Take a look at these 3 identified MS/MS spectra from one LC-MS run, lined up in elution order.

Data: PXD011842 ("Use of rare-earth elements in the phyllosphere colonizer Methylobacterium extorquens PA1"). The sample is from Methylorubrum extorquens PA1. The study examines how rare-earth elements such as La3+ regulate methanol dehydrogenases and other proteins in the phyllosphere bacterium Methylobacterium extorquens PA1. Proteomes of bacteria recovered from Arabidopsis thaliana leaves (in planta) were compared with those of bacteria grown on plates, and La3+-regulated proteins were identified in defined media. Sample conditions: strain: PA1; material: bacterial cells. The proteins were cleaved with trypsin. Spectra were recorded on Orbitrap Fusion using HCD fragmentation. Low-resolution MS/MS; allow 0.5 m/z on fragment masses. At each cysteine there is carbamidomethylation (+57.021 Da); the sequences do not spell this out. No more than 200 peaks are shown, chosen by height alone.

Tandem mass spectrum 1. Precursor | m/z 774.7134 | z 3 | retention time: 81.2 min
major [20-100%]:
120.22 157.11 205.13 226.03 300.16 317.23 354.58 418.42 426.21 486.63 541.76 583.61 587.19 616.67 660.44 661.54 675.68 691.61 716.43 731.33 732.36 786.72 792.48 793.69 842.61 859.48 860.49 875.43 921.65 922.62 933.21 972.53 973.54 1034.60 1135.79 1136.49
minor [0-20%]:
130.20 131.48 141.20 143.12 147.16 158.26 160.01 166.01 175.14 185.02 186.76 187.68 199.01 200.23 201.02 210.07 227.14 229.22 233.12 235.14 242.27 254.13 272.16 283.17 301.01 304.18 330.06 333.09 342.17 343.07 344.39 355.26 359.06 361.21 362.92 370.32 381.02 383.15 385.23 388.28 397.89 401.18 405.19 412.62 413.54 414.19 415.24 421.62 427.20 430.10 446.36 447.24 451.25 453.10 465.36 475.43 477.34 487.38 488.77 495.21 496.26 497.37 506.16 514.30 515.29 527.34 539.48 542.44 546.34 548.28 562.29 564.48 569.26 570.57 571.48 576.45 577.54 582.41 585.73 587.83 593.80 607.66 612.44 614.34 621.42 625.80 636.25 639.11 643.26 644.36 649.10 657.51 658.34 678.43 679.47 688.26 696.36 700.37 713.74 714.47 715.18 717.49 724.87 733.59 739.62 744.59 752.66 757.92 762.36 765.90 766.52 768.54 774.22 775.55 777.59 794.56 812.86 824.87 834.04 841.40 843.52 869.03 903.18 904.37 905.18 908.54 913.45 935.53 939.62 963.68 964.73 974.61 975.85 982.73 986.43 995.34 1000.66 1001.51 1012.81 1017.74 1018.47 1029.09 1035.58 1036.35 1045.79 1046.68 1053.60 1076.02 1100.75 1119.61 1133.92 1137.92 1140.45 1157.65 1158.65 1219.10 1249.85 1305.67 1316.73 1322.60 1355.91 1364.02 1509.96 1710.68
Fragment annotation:
120.22 F immonium
147.16 y1
205.13 a2
233.12 b2
300.16 y3-NH3
317.23 y3
330.06 b3
418.42 y4
546.34 y6
569.26 b5-H2O
587.19 b5
658.34 b6
660.44 y7
714.47 y8-NH3
731.33 y8
732.36 b13 2+
859.48 y9
860.49 y9 isotope
933.21 y18 2+
972.53 y10
973.54 y10 isotope
1018.47 b9
1045.79 y20 2+
1157.65 y12
1158.65 y12 isotope
Putative peptide: MTPQEACSLFGQLQANGATGIK - confident, 99%
Formula: C98H160N28O33S2 | Theoretical neutral mass: 2321.1144 Da | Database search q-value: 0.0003 | Protein's organism: Methylorubrum extorquens | Measured neutral mass: 2321.118 Da | Residues whose order the peaks leave open: M1-T2, C7-L9, G11-Q12, G17-A18, G20-I21

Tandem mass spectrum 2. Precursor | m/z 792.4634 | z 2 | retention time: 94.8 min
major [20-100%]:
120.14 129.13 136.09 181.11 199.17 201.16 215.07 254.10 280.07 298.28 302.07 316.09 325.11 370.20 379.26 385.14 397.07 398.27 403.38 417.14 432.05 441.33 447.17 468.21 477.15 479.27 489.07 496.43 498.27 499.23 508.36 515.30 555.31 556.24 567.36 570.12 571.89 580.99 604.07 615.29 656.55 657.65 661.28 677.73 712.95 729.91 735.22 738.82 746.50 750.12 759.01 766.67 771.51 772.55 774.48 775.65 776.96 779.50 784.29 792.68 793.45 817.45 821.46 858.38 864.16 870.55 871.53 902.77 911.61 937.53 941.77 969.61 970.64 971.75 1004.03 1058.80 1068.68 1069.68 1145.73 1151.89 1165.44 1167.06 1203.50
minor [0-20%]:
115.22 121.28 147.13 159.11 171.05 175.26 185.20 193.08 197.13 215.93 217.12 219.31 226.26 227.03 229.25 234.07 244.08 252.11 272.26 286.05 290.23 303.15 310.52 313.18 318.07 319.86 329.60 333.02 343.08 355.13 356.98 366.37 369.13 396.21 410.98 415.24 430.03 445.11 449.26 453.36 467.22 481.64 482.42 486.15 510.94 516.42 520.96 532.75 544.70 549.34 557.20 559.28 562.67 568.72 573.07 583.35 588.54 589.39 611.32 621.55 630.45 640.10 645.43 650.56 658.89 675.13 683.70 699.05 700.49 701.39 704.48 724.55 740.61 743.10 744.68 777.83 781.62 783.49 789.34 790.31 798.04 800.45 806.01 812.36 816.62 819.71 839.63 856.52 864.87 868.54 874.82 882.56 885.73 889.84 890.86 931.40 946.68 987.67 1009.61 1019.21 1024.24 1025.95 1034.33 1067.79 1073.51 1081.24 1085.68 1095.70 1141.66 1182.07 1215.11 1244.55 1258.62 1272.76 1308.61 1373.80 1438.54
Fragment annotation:
201.16 b2-H2O
298.28 b3-H2O
417.14 b4
498.27 b5-H2O
615.29 b6
656.55 y6
771.51 y7
772.55 y7 isotope
783.49 parent-H2O 2+
870.55 y8
969.61 y9
970.64 y9 isotope
1068.68 y10
Putative peptide: FAPTVVVVDPLSALR - confident, 99%
Formula: C74H122N18O20 | Theoretical neutral mass: 1582.9083 Da | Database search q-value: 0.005 | Measured neutral mass: 1582.912 Da | Residues whose order the peaks leave open: F1-T4, P10-R15

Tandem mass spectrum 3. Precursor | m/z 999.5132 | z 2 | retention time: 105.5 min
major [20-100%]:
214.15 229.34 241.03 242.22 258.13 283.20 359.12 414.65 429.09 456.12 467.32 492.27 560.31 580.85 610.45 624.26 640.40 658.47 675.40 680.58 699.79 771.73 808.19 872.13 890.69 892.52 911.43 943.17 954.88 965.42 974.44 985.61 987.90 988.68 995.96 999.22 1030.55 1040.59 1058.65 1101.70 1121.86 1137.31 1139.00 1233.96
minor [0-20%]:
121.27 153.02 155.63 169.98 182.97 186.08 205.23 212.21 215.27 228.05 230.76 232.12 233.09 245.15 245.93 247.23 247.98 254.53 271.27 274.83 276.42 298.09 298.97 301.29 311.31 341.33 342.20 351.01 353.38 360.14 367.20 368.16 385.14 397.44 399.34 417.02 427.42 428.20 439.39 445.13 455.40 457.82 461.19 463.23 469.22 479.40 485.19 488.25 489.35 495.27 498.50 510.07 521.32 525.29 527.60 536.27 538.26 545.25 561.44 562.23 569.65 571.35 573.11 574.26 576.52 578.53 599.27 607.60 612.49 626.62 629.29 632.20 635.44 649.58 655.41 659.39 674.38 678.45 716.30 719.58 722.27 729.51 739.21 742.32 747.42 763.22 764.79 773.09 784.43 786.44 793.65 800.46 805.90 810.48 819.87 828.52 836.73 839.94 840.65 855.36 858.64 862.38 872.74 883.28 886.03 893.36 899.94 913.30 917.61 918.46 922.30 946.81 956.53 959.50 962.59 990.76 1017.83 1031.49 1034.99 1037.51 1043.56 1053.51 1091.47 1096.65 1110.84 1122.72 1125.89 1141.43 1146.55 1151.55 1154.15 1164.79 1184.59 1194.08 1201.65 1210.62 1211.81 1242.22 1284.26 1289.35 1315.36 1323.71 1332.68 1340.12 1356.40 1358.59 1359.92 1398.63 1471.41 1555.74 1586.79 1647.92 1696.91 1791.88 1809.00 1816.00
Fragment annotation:
229.34 b2
341.33 y3-H2O
359.12 y3
399.34 b4
488.25 y4
612.49 a6
640.40 b6
658.47 y6
659.39 y6 isotope
729.51 y7
858.64 y8
990.76 parent-H2O 2+
1030.55 y10
1031.49 y10 isotope
1101.70 y11
1323.71 b13-NH3
1358.59 y13
Putative peptide: DLLGQIEQAGDEAGLEALR - probable, 90%
Formula: C84H140N24O32 | Theoretical neutral mass: 1997.0065 Da | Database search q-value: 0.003 | Protein's organism: Methylorubrum extorquens | Measured neutral mass: 1997.012 Da | Residues whose order the peaks leave open: D1-L2, L3-G4, Q5-I6, E7-Q8, G10-D11, G14-L15, A17-R19